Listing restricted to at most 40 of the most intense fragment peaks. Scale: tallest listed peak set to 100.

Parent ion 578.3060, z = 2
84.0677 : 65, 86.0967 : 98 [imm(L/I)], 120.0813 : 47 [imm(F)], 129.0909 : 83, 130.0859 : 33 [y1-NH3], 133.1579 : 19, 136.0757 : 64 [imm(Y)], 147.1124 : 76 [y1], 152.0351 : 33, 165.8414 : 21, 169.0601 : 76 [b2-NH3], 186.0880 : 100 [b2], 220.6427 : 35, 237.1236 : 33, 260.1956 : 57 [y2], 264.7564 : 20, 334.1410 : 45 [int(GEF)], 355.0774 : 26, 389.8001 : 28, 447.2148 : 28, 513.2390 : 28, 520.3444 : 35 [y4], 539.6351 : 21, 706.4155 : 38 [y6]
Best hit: GQTYGEFLIK, probability 99%
Modified residues: none | Molecular formula: C54H82N12O16 | Precursor error: +0.2 ppm | Matched intensity: 60% | Cleavages seen: 5 of 9 | From protein: Putative ABC transporter ATP-binding protein SP_0483 (SP_0483, Q97SA3) | Location: 63-72 | Protein's organism: Streptococcus pneumoniae | Observed mass: 1154.597 Da

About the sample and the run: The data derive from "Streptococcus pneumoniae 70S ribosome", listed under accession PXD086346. The sample under study is from Streptococcus pneumoniae TIGR4. The study checks for ribosomal protein bL27 and its N-terminal processing in purified 70S ribosomes of Streptococcus pneumoniae. Ribosomes from wild-type TIGR4 are compared with those from a TIGR4 mutant lacking the Prp protease, one run each. Experimental condition: strain: TIGR4; material: purified 70S ribosome; genotype: wild type; extract: in-gel trypsin digest, three gel slices. Peptides were generated by digestion with trypsin. Mass spectrometer: Q Exactive HF.